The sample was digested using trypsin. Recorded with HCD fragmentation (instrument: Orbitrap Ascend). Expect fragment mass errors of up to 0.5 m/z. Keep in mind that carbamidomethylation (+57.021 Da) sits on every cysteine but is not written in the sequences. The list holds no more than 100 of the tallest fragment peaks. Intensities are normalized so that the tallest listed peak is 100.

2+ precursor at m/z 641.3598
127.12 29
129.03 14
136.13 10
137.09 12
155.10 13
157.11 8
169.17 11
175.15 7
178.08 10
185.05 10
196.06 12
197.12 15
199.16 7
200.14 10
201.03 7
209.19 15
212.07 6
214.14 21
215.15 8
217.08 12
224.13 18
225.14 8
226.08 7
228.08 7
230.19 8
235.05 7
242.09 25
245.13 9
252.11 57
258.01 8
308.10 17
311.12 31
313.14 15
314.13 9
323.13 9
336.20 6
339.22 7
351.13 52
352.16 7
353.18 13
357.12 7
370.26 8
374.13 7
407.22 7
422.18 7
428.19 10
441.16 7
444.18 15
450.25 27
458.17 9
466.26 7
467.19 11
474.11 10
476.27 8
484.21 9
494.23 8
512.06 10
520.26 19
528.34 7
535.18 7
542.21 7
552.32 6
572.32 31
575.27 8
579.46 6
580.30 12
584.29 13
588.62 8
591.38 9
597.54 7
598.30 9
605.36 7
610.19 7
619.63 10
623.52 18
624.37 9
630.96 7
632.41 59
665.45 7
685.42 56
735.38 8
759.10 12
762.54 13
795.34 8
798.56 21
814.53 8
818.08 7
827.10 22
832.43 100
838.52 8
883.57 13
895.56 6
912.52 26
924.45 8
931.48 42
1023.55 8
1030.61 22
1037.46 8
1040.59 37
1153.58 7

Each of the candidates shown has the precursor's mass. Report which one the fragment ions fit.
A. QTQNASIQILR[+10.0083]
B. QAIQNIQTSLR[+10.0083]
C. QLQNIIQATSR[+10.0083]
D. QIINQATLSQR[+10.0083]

C. Ion types: b and y; matched: 5 for A, 7 for B, 13 for C and 9 for D.

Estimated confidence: 99%
Assigned peaks:
parent-H2O++	632.41
y6	685.42
y9	1040.59
y5	572.32
y8	912.52
b2	242.09
a2	214.14
y7	798.56
b2-H2O	224.13
y4	444.18
b3-NH3	353.18
b5-NH3	580.30
b4-NH3	467.19
y1	185.05
b4	484.21
y9-NH3	1023.55
b7	838.52
b3	370.26
b4-H2O	466.26
y10	1153.58
b5-H2O	579.46
y8-NH3	895.56